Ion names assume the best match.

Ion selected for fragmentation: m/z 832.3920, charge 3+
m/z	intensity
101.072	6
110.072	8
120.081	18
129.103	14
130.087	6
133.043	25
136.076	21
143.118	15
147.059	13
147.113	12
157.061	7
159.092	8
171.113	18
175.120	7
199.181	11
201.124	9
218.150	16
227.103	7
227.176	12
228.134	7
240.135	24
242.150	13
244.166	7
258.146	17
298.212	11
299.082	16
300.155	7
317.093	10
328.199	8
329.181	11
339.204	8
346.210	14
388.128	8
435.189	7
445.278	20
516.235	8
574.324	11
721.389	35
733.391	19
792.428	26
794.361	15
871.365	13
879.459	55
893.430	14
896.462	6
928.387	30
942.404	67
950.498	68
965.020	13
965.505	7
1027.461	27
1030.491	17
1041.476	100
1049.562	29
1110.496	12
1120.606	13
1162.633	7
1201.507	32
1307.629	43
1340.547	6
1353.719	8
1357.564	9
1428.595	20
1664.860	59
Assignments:
immonium Q 101.072
immonium F 120.081
y1-H2O 129.103
y1-NH3 130.087
immonium C(cam) 133.043
internal AV-CO 143.118
y1 147.113
internal AV 171.113
y2-NH3 201.124
y2 218.150
internal PE 227.103
internal VQ 228.134
internal SAV-H2O 240.135
internal AVA 242.150
internal SAV 258.146
internal EAV 300.155
y3-H2O 328.199
y3-NH3 329.181
y3 346.210
internal SAFE 435.189
y4 445.278
b4 516.235
y5 574.324
y6 721.389
y7 792.428
b7 871.365
y8 879.459
b8 942.404
y9 950.498
b9 1041.476
y10 1049.562
y11 1120.606
b10 1201.507
b12-H2O 1357.564
b13-H2O 1428.595
Shortlist:
1) IPMC(+71.04)PEEAVC(+57.02)SSAVASAFEVQAK | 0.70
Precursor neutral mass: 2494.154 Da

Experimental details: Taxon: Trypanosoma brucei. Experimental condition: material: cells; time: bloodstream form. The enzyme used for digestion was trypsin. The measurements were made on Q Exactive. Fragment peaks have been charge-reduced to 1+ wherever their charge could be determined.